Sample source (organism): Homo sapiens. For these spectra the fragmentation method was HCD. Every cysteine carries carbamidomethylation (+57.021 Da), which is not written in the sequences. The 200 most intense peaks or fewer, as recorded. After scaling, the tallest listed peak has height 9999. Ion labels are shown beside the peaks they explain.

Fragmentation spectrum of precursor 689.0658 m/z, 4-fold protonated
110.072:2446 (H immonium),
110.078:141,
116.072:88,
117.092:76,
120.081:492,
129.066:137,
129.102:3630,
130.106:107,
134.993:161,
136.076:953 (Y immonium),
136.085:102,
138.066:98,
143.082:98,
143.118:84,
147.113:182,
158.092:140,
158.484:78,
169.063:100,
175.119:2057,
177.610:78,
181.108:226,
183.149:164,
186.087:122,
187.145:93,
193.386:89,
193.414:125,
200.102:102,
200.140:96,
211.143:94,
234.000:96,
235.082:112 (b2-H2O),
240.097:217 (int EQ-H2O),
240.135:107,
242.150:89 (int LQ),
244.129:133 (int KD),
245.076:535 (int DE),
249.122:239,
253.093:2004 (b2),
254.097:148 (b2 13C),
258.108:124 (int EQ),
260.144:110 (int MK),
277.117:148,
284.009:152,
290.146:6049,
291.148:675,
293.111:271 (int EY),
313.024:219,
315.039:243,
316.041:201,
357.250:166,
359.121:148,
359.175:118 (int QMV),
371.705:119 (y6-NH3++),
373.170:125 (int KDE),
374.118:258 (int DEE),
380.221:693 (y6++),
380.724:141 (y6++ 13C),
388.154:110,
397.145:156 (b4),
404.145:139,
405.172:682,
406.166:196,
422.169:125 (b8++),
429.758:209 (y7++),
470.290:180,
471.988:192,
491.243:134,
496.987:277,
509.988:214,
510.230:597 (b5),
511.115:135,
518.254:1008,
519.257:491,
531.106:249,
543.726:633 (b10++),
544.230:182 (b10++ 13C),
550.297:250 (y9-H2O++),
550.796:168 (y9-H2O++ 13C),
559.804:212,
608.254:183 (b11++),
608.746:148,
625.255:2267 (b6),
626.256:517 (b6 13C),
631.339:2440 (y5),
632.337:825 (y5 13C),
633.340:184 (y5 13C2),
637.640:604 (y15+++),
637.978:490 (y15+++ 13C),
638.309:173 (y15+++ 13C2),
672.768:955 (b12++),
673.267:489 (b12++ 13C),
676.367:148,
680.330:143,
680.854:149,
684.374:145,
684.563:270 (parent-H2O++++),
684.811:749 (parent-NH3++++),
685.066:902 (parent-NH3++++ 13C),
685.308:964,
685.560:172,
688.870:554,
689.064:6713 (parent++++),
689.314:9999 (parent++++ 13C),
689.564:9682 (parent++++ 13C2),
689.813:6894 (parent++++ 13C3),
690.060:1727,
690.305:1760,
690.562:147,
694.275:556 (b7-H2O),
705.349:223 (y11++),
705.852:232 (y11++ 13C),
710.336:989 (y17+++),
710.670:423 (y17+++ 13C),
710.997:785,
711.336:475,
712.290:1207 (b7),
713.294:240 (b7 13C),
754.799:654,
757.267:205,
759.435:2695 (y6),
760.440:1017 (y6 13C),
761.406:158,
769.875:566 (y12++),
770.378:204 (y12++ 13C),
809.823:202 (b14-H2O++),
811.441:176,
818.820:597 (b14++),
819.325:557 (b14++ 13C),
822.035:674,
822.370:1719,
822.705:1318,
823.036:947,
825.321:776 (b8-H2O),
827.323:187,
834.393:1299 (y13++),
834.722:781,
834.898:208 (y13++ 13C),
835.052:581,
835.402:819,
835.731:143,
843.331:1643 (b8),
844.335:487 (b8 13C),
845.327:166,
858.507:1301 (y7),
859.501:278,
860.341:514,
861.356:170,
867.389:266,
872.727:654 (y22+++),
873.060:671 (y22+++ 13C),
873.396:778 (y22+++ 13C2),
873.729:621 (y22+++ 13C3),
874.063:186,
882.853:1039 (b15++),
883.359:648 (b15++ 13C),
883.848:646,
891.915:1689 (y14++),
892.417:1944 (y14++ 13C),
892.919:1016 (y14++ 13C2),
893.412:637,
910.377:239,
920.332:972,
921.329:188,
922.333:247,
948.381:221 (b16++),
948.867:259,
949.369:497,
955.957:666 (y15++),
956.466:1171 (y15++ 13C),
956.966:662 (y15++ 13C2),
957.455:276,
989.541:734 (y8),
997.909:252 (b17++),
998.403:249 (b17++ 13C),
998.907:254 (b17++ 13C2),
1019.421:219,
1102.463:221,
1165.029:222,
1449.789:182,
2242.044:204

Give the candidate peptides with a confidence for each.
  HDSGLDSMKDEEYEQMVKELQEI (confidence 0.90)

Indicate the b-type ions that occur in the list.
b2, b4, b5, b6, b7, b8, b10, b11, b12, b14, b15, b16 and b17.

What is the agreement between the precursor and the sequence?
Compared with the calculated m/z (689.0625), the error amounts to +4.8 ppm.